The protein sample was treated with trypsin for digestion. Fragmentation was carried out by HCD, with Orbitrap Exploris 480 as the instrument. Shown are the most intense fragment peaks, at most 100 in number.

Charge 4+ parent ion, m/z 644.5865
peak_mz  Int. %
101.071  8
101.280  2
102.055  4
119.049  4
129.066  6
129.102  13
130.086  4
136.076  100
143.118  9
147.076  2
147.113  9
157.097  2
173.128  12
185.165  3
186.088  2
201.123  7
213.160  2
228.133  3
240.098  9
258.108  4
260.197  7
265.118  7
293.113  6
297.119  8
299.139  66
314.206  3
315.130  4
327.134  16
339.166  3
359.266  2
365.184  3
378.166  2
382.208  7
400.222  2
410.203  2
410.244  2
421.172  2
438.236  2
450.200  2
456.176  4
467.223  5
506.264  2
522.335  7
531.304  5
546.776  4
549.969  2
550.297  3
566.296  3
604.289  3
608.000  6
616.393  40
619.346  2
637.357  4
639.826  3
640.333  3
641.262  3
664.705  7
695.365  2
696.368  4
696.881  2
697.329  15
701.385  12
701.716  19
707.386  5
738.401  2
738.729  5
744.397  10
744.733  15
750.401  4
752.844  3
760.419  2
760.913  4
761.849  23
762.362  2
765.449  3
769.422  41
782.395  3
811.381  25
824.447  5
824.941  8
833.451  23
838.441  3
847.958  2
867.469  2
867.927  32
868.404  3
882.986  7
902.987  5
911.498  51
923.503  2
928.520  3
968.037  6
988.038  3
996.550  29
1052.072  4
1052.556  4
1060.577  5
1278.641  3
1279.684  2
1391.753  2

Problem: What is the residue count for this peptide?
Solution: A total of 21 residues.

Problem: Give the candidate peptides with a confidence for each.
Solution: YYEQGIGVQPNRELYKDYVLK
ID confidence: 99%
Also possible: n/a

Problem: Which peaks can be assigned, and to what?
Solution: 101.071 = imm(Q); 102.055 = imm(E); 129.102 = y1-H2O; 130.086 = y1-NH3; 136.076 = imm(Y); 147.113 = y1; 157.097 = int GV; 185.165 = int VL-CO; 186.088 = int QG; 213.160 = int VL; 228.133 = int VQ; 240.098 = int EQ-H2O; 258.108 = int EQ; 260.197 = y2; 265.118 = int YE-CO; 293.113 = int YE; 297.119 = int EQG-H2O; 299.139 = a2; 315.130 = int EQG; 327.134 = b2; 359.266 = y3; 378.166 = int DYV; 382.208 = int GVQP; 421.172 = int YEQ; 456.176 = b3; 506.264 = int KDYV; 522.335 = y4; 608.000 = y15+++; 619.346 = y5-H2O; 637.357 = y5; 640.333 = p-NH3++++; 641.262 = b5; 664.705 = y17+++; 707.386 = y18+++; 750.401 = y19+++; 760.419 = y12-H2O++; 760.913 = y12-NH3++; 765.449 = y6; 769.422 = y12++; 824.447 = y13-H2O++; 824.941 = y13-NH3++; 833.451 = y13++; 882.986 = y14++; 902.987 = y15-NH3++; 911.498 = y15++; 928.520 = y7; 968.037 = y16++; 988.038 = y17-NH3++; 996.550 = y17++; 1052.072 = y18-NH3++; 1060.577 = y18++